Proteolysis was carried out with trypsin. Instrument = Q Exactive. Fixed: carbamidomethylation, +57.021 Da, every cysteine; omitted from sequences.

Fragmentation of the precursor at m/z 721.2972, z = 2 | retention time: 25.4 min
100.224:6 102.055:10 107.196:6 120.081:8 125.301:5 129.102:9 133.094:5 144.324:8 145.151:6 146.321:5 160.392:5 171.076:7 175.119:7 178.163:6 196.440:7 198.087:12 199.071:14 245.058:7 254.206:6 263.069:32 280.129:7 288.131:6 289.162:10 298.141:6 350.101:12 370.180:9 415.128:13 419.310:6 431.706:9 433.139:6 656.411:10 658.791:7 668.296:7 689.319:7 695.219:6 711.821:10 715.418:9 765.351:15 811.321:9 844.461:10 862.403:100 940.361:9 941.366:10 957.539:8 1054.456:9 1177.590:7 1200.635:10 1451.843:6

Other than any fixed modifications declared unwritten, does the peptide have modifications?
Yes, the following: oxidation on M1.

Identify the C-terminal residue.
That is arginine (R).

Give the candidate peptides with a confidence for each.
M[+15.9949]DSTEPPYSENR
Probability: 0.99

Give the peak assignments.
102.055	imm(E)
175.119	y1
199.071	b2-CH4SO
245.058	b2-H2O
263.069	b2
289.162	y2
350.101	b3
431.706	y7²⁺
433.139	b4-H2O
668.296	y5
765.351	y6
862.403	y7

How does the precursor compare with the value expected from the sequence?
-2.0 ppm, based on a calculated m/z of 721.2986.

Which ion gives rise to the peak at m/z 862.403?
Assignment for m/z 862.403: y7, i.e. the last 7 residues (PPYSENR), charge 1+.

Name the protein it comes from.
Elongation factor 1-alpha (LOC115578801, A0A671YTV1), residues 155 to 166.